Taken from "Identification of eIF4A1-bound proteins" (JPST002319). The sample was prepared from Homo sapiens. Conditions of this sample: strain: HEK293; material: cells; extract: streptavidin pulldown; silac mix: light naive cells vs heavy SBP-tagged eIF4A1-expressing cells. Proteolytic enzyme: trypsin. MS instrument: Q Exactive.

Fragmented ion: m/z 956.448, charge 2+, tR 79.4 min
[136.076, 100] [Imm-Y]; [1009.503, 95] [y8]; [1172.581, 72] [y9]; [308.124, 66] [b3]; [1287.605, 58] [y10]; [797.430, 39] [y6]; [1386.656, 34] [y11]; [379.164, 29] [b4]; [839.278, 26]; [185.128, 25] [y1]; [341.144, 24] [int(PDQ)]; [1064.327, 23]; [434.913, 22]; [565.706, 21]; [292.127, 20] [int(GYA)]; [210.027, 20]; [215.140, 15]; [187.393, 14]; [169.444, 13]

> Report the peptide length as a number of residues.
The peptide is 16 residues long.

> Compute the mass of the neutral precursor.
The calculation (m/z − 1.00728) × 2 returns 1910.881 Da.

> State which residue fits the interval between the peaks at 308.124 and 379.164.
The observed gap, 71.040, agrees with the residue mass of alanine (A), 71.037.

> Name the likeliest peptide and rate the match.
SGYAFVDYPDQNWAIR(+10)
Chance of being right: 0.99